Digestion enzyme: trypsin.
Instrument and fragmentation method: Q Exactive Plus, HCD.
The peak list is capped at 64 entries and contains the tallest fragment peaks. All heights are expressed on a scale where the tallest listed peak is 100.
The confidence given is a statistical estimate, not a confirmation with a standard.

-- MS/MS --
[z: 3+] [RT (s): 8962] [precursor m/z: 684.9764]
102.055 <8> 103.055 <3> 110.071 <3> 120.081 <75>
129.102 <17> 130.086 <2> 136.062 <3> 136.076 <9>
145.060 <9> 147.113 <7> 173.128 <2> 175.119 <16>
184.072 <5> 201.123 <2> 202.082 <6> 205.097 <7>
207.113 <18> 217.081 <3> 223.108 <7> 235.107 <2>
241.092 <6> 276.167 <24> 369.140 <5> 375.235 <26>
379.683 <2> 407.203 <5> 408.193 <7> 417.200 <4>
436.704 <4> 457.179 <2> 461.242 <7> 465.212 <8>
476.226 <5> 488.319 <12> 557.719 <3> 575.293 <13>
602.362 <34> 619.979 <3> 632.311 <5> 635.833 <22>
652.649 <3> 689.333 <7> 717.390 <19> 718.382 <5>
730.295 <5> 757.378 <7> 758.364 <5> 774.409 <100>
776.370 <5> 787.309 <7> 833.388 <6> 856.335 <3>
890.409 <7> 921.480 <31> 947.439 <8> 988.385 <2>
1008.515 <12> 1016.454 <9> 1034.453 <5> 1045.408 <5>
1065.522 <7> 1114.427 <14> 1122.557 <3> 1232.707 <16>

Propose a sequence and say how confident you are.
SYRS(ph)VGGSGGGSFGDNLVTR
Certainty: near certain, 98%

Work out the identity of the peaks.
774.41 [y7], 120.08 [Imm-F], 602.36 [y5], 921.48 [y8], 375.24 [y3], 276.17 [y2], 717.39 [y6], 207.11 [SF-CO internal], 175.12 [y1], 1114.43 [b12-H2O], 575.29 [b5-H3PO4], 1008.52 [y9], 488.32 [y4], 136.08 [Imm-Y], 145.06 [GS internal], 947.44 [b11-H3PO4], 223.11 [a2], 205.10 [FG internal], 689.33 [b7-H3PO4], 787.31 [b7], 461.24 [y8++], 757.38 [y7-NH3], 1065.52 [y10], 890.41 [b10-H3PO4], 202.08 [GGS internal], 833.39 [b9-H3PO4], 632.31 [b6-H3PO4], 1045.41 [b11], 730.30 [b6], 476.23 [b4-H3PO4], 776.37 [b8-H3PO4], 407.20 [b3], 184.07 [GGS-H2O internal], 1034.45 [b12-H3PO4], 417.20 [b9-H3PO4++], 557.72 [b12-H2O++], 856.34 [b8-H2O], 1122.56 [y11], 988.39 [b10], 457.18 [b9-H2O++], 235.11 [SF internal], 173.13 [VT-CO internal], 201.12 [VT internal]